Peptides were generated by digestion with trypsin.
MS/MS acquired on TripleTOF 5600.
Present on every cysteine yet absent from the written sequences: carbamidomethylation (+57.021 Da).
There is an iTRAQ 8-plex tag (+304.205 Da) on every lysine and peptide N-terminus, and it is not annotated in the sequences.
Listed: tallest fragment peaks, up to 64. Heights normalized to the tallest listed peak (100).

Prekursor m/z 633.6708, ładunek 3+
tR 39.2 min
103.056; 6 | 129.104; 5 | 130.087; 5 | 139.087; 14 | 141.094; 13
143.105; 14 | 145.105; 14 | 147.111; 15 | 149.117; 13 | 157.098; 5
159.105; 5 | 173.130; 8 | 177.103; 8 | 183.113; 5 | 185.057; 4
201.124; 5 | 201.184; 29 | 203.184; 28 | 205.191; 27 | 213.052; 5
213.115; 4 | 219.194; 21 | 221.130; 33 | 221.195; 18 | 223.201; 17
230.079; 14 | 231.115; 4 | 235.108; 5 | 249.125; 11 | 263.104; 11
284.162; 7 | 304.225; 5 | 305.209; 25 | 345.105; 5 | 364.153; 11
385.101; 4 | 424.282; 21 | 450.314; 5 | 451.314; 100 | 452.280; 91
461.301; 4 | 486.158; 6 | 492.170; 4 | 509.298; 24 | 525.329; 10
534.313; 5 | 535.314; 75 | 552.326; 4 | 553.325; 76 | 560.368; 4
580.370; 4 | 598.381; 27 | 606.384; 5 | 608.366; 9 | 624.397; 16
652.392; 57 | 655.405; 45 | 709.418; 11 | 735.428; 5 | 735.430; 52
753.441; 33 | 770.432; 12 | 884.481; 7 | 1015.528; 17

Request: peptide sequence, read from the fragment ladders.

At charge 3+, a precursor m/z of 633.6708 gives a neutral mass of 1897.991 Da.

Reading the y ions from the C-terminus, with water plus a proton (19.018) as the start:
y1 451.314: +432.296 = K(+304.21)
y2 598.381: +147.067 = F
y3 655.405: +57.024 = G
y4 770.432: +115.027 = D
y5 884.481: +114.049 = N
Beyond the last y ion, up to the whole peptide (MH+): 1014.52 = a stretch of undetermined residues

Reading from the N-terminal end, the b series starts at a proton (1.007):
b1 452.280: +451.273 = F with the terminal +304.21
b2 553.325: +101.045 = T
b3 652.392: +99.067 = V
b4 753.441: +101.049 = T
b6 1015.528: +262.087 = possibly D + F, or M + M

These singly charged ions give only part of the sequence: FTVT[gap 262.087]NDGFK.

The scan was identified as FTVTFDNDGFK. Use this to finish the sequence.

262.087 Da is FD, whose residues add up to 262.095.
Peptide mass: 1898.004 Da (calculated).

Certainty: almost certain, 99%
Peak assignments: 451.31: y1 | 452.28: b1 | 553.33: b2 | 535.31: b2-H2O | 652.39: b3 | 735.43: b4-H2O | 655.41: y3 | 753.44: b4 | 598.38: y2 | 305.21: whole tag | 424.28: a1 | 1015.53: b6 | 624.40: a3 | 770.43: y4 | 525.33: a2 | 884.48: y5 | 201.12: TV internal | 345.11: DND internal | 183.11: TV-H2O internal | 492.17: FDND internal | 580.37: y2-H2O